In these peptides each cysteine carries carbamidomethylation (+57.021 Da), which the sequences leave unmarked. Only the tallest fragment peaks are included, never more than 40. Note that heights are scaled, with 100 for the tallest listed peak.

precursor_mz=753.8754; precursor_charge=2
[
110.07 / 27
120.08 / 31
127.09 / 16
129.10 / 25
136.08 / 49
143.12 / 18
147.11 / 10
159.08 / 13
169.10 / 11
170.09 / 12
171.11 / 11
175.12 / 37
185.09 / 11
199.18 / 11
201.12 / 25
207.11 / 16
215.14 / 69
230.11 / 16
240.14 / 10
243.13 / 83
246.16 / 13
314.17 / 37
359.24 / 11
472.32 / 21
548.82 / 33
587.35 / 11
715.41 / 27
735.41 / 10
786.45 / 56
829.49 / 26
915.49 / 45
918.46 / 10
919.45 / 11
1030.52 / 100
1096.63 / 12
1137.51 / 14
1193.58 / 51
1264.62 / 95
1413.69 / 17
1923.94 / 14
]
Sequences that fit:
#1 IEAYDEAQDILAR (near certain)
Modified residues: none; Chemical formula: C65H103N17O24; Calculated monoisotopic mass: 1505.7362 Da; Precursor mass error: +0.0 ppm; Explained intensity: 63%; Backbone bonds with an ion: 11 of 12; Measured neutral mass: 1505.736 Da
Identified fragments:
mz,ion
136.08,imm. Y
175.12,y1
215.14,a2
243.13,b2
246.16,y2
314.17,b3
359.24,y3
472.32,y4
587.35,y5
715.41,y6
786.45,y7
915.49,y8
1030.52,y9
1193.58,y10
1264.62,y11

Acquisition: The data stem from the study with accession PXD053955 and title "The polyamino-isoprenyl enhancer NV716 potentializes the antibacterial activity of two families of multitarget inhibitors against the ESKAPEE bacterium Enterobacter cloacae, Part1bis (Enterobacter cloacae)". The origin of the sample is Enterobacter cloacae. The sample: strain: ATCC 23355; material: cell lysate; extract: streptavidin enrichment of click-labelled proteins. Protein cleavage by trypsin. The instrument used was Q Exactive Plus. Note that fragments of known charge are reported as if singly charged.